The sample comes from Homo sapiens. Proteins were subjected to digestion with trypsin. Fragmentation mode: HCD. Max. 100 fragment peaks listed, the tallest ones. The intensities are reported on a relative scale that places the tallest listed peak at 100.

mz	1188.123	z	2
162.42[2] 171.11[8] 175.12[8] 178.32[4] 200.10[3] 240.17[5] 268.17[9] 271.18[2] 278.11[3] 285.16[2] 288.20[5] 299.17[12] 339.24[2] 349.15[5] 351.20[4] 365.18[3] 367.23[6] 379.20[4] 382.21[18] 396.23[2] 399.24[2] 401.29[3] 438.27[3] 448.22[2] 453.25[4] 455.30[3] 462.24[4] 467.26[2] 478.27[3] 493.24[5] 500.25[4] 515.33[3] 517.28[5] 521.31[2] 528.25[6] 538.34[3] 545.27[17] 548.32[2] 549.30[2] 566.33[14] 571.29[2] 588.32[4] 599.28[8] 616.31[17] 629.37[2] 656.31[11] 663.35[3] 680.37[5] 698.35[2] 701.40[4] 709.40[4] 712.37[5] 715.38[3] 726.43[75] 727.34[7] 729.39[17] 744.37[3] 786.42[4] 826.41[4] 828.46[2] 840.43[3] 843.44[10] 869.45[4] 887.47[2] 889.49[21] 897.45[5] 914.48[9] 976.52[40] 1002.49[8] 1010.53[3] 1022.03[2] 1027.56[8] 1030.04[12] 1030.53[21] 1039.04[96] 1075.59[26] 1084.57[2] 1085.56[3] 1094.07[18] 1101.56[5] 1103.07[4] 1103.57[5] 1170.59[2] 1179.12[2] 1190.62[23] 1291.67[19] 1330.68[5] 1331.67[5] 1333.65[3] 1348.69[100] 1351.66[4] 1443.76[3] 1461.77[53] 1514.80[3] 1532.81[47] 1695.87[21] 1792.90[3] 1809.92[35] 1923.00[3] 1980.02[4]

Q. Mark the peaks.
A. 1348.69: y12 | 1039.04: y19^2+ | 726.43: y6 | 1461.77: y13 | 1532.81: y14 | 976.52: y8 | 1809.92: y16 | 1075.59: y9 | 1190.62: y10 | 889.49: y7 | 1030.53: y19-17^2+ | 1695.87: y15 | 1291.67: y11 | 1094.07: y20-18^2+ | 382.21: internal-PGIN | 616.31: internal-PGINYA | 545.27: internal-PGINY | 566.33: b6 | 299.17: b3 | 1030.04: y19-18^2+ | 843.44: b8 | 268.17: internal-PGI | 914.48: b9 | 1027.56: b10 | 175.12: y1 | 171.11: b2 | 1103.57: y20^2+ isotope | 680.37: b7 | 288.20: y2 | 897.45: b9-17 | 1331.67: y12-18 isotope | 1330.68: y12-18 | 349.15: internal-NYA | 453.25: b5 | 1980.02: y18 | 826.41: b8-17 | 462.24: internal-INYA | 379.20: b4-17 | 1103.07: y20^2+ | 709.40: y6-17 | 538.34: a6 | 1792.90: y16-17 | 663.35: b7-17 | 278.11: internal-NY | 1923.00: y17 | 1443.76: y13-18 | 515.33: y4 | 401.29: y3 | 1010.53: b10-17 | 1514.80: y14-18 | 200.10: internal-AQ | 1179.12: p-18^2+ | 629.37: y5 | 271.18: a3 | 549.30: b6-17 | 396.23: b4 | 548.32: b6-18 | 1084.57: b11 | 448.22: internal-GINY | 285.16: internal-GIN

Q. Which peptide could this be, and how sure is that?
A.
1. VAQPGINYALGTN[Deamidated]VSYPNNLLR | almost certain

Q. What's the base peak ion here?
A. m/z 1348.69 is y12: the last 12 residues (GTNVSYPNNLLR), charge 1+.

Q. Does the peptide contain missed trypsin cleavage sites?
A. Zero missed sites.

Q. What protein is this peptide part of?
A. Beta-1,4-glucuronyltransferase 1 (B4GAT1, O43505), residues 192 to 213.